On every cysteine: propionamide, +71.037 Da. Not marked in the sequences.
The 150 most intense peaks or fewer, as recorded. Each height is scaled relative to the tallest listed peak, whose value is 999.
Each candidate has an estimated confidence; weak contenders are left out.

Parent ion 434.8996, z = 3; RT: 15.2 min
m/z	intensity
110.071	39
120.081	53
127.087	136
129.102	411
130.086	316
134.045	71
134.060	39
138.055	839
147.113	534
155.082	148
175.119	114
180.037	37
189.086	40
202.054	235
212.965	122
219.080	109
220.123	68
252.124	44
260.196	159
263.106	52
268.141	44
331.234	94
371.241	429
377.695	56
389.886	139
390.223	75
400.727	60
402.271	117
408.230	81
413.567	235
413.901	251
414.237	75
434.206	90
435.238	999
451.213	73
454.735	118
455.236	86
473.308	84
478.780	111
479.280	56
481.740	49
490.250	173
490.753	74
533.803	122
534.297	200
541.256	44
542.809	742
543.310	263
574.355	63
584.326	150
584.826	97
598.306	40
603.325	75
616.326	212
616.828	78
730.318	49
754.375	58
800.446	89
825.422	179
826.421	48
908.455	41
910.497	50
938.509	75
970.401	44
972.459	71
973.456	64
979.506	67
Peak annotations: 542.809 is y10++, 147.113 is y1, 129.102 is y1-H2O, 130.086 is y1-NH3, 543.310 is y10++ isotope, 413.901 is parent-CH4SO+++ isotope, 413.567 is parent-CH4SO+++, 616.326 is y11++, 534.297 is y10-NH3++, 260.196 is y2, 584.326 is y11-CH4SO++, 155.082 is b2-CH4SO, 533.803 is y10-H2O++, 402.271 is y4, 478.780 is y9++, 219.080 is b2, 584.826 is y11-CH4SO++ isotope, 331.234 is y3, 800.446 is y8, 473.308 is y5, 616.828 is y11++ isotope, 414.237 is parent-CH4SO+++ 2nd isotope, 451.213 is b8++, 972.459 is b9, 973.456 is b9 isotope, 574.355 is y6, 400.727 is y8++, 479.280 is y9++ isotope, 252.124 is b4++, 908.455 is b9-CH4SO
Best hit: AM[Oxidation]QRPETAAALK - 0.99
Chemical formula: C54H95N17O18S | Monoisotopic mass: 1301.6762 Da | Precursor error: +0.6 ppm | Explained intensity: 50% | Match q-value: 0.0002 | Protein: Small ribosomal subunit protein bS6m (MRPS6, P82931) | Location: 12-23 | Species: Bos taurus

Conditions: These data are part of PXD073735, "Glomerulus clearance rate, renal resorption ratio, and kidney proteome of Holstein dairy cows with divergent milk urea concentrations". The sample derives from Bos taurus. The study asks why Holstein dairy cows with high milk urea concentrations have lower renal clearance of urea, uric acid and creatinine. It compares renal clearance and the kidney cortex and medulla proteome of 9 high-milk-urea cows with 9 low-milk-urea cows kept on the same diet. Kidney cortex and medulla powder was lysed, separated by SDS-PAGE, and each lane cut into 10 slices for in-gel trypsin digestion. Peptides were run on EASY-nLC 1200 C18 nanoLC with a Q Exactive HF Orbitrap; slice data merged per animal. Sample details: strain: German Holstein; material: kidney cortex and medulla; medium: total mixed ration, 15% crude protein. Proteins were proteolysed with trypsin. The peptides were measured on Q Exactive HF.